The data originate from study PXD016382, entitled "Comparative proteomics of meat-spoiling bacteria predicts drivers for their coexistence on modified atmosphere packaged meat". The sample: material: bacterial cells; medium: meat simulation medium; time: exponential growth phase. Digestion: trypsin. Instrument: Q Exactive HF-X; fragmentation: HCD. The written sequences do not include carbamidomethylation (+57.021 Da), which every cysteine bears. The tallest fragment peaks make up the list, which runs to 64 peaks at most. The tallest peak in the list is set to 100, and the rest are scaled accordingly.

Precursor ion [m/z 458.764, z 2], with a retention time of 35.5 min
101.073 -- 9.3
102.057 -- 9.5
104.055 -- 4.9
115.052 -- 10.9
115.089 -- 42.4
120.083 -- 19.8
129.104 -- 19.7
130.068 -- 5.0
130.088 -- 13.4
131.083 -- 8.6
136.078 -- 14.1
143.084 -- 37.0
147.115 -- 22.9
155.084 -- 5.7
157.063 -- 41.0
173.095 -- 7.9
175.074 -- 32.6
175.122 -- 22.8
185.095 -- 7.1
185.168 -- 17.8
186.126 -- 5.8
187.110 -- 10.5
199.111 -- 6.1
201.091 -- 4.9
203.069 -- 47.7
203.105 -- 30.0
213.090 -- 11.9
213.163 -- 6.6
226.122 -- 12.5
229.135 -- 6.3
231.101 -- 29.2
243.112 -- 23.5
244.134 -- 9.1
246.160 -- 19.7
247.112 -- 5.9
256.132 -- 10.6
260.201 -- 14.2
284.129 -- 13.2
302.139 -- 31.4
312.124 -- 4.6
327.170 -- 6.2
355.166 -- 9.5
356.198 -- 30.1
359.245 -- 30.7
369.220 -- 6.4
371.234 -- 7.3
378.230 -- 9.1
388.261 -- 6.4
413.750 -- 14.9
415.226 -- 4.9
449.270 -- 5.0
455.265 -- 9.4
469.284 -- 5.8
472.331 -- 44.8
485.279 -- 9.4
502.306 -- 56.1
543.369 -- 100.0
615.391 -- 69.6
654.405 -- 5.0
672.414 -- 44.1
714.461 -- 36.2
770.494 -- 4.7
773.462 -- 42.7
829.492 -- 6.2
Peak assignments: 147.115 is y1 | 260.201 is y2 | 388.261 is y3 | 502.306 is y4 | 615.391 is y5 | 714.461 is y6 | 829.492 is y7 | 203.069 is b2 | 302.139 is b3 | 415.226 is b4 | 129.104 is y1-H2O | 130.088 is y1-NH3 | 371.234 is y3-NH3 | 485.279 is y4-NH3 | 284.129 is b3-H2O | 175.074 is a2 | 356.198 is int. INQ | 455.265 is int. VINQ | 469.284 is int. INQI | 101.073 is imm. Q
Rank 1: SDVINQIK
Posterior probability: 99%
Modified residues: none; Theoretical neutral mass: 915.5025 Da; Measured neutral mass: 915.513 Da; Stretches of unproven order: none
Apparently also in the isolation window: AATEALIAR (2+, m/z 458.27): 143.084 is b2 | 175.122 is y1 | 244.134 is b3 | 246.160 is y2 | 359.245 is y3 | 472.331 is y4 | 543.369 is y5 | 672.414 is y6 | 773.462 is y7